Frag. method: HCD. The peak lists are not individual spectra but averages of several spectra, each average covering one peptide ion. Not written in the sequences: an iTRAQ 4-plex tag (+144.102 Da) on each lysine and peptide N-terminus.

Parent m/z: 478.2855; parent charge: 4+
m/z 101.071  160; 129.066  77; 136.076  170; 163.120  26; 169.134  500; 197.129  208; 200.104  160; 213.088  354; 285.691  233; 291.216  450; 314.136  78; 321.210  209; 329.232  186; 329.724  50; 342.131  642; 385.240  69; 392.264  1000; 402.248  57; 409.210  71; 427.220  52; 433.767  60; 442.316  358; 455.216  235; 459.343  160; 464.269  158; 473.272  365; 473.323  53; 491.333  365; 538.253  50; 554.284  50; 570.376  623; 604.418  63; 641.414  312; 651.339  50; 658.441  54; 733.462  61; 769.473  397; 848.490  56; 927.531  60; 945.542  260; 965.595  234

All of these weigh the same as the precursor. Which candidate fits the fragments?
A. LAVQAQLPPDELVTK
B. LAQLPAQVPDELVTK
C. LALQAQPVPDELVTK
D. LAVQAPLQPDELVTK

LALQAQPVPDELVTK, labeled C. The counts of b and y ions that match are 10 for A, 11 for B, 14 for C and 10 for D.

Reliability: 99%
Fragment assignments: 101.07 Q immonium, 169.13 int. PV-CO, 197.13 int. PV, 200.10 int. QA, 213.09 int. PD, 291.22 y_1, 329.23 b_2, 342.13 int. PDE, 392.26 y_2, 409.21 int. PVPD, 442.32 b_3, 455.22 int. PDEL, 464.27 y_7-H2O++, 473.27 y_7++, 473.32 y_3-H2O, 491.33 y_3, 538.25 int. PVPDE, 554.28 int. PDELV, 570.38 b_4, 604.42 y_4, 641.41 b_5, 651.34 int. PVPDEL, 733.46 y_5, 769.47 b_6, 848.49 y_6, 927.53 y_7-H2O, 945.54 y_7, 965.60 b_8